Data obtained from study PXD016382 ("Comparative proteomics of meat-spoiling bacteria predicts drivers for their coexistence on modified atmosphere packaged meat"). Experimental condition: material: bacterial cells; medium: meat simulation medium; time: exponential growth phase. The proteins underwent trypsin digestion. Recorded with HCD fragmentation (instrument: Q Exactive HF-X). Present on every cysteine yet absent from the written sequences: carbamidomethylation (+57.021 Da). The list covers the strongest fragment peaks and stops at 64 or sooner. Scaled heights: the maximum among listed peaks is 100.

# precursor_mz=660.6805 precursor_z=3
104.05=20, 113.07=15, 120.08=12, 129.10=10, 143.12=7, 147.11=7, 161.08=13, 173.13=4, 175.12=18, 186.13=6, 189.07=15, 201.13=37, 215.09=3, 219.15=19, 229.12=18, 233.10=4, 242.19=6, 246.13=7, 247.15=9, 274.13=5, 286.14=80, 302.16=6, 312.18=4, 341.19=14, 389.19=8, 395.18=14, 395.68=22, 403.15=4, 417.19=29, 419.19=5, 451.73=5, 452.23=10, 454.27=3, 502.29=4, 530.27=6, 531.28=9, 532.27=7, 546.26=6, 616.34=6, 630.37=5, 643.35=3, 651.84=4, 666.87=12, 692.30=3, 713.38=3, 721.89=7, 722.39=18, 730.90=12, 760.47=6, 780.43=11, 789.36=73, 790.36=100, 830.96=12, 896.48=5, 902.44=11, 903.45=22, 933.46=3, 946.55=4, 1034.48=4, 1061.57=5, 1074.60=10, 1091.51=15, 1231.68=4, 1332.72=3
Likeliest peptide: GMMTVQTGIDSTKVEQVR
Match confidence: 0.99
PTMs: none; Precursor error: +19.2 ppm; Backbone bonds with an ion: 10 of 17; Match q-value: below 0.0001; Residues the ladder does not order: G1-M2, G8-I9, S11-K13, V14-V17
Peak assignments:
imm M	104.05
a2	161.08
y1	175.12
b2	189.07
b4-H2O	403.15
y9++	531.28
y11++	616.34
y5	630.37
y12++	666.87
y13-H2O++	721.89
y13-NH3++	722.39
y13++	730.90
y14++	780.43
y15++	830.96
y16++	896.48
b17++	903.45
y8	946.55
b10	1034.48
y9	1061.57
y11	1231.68
y12	1332.72
Further peaks fit a co-eluting peptide: DLGMLPCGYHR/2 at m/z 659.81, with b2 229.12, b3 286.14, y2 312.18, b4 417.19, b5 530.27, y4 532.27, y5 692.30, y6 789.36, y7 902.44